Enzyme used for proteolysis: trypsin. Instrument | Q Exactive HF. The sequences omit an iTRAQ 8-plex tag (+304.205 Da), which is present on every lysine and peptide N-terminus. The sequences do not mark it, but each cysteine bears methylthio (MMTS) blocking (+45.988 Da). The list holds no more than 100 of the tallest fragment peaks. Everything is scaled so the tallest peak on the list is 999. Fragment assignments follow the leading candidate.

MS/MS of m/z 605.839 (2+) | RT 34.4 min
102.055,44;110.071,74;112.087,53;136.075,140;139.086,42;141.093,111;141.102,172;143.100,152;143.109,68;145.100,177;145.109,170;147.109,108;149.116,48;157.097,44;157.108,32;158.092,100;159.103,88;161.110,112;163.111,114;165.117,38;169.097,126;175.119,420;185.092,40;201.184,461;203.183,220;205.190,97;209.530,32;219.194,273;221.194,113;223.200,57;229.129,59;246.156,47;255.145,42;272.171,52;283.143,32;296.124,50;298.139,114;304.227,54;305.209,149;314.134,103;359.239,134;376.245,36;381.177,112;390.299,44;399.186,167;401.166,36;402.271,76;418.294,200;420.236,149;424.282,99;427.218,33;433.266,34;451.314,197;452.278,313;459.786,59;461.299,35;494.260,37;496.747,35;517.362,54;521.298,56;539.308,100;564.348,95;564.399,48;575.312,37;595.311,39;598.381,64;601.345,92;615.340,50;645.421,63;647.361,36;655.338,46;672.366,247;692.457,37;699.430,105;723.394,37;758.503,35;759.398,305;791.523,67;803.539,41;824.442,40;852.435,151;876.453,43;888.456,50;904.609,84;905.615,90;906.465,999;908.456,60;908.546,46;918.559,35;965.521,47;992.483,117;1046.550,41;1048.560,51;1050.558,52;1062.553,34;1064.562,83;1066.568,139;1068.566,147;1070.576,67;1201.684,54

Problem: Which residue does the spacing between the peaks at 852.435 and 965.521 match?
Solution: Observed 113.086, residue mass 113.084, matched to leucine or isoleucine (L/I).

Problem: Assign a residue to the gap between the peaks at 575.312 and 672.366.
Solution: The residue mass of proline (P) is 97.053, which matches the gap of 97.054.

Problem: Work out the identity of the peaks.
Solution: 175.119 [y1]; 246.156 [y2]; 359.239 [y3]; 575.312 [y5]; 672.366 [y6]; 759.398 [y7]; 452.278 [b1]; 539.308 [b2]; 723.394 [b4]; 852.435 [b5]; 965.521 [b6]; 157.108 [y1-H2O]; 158.092 [y1-NH3]; 229.129 [y2-NH3]; 655.338 [y6-NH3]; 521.298 [b2-H2O]; 424.282 [a1]; 824.442 [a5]; 296.124 [int(PSE-H2O)]; 314.134 [int(PSE)]; 401.166 [int(SPSE)]; 427.218 [int(PSEI)]; 102.055 [imm. E]; 112.087 [imm. R-NH3]; 305.209 [cleaved tag]

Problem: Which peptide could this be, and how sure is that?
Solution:
* FSPSEIAR: 99%

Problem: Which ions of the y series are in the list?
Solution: y1, y2, y3, y5, y6 and y7.

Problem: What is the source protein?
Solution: SAWADEE domain-containing protein (CFC21_071379, A0A9R1HHN9), residues 9 to 16; it is shared, with other genes numbering 1.

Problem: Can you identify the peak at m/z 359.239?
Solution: Identity of m/z 359.239: y3 - the last 3 residues (IAR), charge 1+.